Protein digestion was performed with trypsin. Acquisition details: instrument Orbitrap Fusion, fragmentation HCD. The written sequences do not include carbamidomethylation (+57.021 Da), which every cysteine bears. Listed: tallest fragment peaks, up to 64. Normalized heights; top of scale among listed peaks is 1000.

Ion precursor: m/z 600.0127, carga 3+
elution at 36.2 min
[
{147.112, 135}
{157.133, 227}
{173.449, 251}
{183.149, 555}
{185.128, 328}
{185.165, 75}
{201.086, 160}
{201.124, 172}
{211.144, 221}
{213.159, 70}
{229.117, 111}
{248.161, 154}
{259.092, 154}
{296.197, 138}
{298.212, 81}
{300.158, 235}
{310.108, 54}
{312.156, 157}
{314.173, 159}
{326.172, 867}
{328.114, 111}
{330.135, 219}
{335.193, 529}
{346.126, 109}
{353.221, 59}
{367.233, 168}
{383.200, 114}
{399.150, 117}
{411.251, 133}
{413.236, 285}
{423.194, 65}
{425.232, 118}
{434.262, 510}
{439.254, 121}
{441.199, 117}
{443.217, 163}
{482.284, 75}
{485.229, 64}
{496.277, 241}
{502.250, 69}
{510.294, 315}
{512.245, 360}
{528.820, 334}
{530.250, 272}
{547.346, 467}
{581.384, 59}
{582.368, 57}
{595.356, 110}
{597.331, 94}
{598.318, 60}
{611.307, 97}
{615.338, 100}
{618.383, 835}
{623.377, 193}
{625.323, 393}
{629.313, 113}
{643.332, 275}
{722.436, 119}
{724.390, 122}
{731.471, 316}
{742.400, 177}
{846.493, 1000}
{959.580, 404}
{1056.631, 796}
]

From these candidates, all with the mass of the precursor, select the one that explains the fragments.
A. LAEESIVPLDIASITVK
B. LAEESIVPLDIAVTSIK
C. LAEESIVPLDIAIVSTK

C; LAEESIVPLDIAIVSTK. Matched b and y ions: 14 for A, 14 for B and 17 for C.

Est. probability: 0.99
Identified fragments:
846.493: y8
326.172: internal PLD
618.383: y6
1056.631: y10
183.149: internal PL-CO
335.193: y3
434.262: y4
547.346: y5
959.580: y9
625.323: b6-H2O
528.820: y10²⁺
185.128: b2
731.471: y7
510.294: internal PLDIA
643.332: b6
530.250: b5
300.158: internal DIA
157.133: a2
211.144: internal PL
623.377: internal PLDIAI
742.400: b7
201.124: internal SI
443.217: b4
201.086: internal AE
314.173: b3
248.161: y2
259.092: internal EE
147.112: y1
724.390: b7-H2O
439.254: internal PLDI
328.114: internal EES-H2O
229.117: internal LD
346.126: internal EES
615.338: a6
298.212: internal IAI
185.165: internal IV-CO
213.159: internal IV
502.250: a5